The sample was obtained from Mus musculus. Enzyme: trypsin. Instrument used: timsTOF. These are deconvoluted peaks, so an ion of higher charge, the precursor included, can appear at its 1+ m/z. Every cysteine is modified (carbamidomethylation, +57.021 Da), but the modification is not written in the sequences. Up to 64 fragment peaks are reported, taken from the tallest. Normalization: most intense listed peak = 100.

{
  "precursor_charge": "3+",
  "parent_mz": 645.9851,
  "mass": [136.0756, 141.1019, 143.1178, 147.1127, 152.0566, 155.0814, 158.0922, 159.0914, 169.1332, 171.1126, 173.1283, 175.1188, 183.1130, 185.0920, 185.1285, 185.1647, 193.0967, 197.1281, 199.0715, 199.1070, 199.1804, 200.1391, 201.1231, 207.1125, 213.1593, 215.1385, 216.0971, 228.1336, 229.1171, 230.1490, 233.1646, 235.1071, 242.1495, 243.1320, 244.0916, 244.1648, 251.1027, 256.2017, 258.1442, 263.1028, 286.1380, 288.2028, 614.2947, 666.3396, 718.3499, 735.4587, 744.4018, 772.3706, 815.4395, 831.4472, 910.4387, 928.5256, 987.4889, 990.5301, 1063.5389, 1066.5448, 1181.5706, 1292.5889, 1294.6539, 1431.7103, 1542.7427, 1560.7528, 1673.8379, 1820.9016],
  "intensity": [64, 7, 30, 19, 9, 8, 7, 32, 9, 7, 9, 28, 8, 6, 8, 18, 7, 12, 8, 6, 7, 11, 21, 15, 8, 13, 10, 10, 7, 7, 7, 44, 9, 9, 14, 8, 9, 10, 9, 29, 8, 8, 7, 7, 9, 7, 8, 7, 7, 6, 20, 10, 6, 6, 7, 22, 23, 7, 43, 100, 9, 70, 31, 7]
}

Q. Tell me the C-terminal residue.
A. Arginine (R).

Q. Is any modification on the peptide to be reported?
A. Nope.

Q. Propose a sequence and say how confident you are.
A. DFIEHLDRPPGSSYFR
Estimated probability: 99%

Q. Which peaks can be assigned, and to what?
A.
175.12: y1
243.13: y3++
910.44: y8
1066.54: y9
1181.57: y10
1294.65: y11
1431.71: y12
1560.75: y13
1673.84: y14
1820.90: y15
263.10: b2
158.09: y1-NH3
1542.74: y13-H2O
772.37: y13-NH3++
235.11: a2
155.08: int(PG)
201.12: int(LD-CO)
229.12: int(LD)
251.10: int(SY)
136.08: immonium Y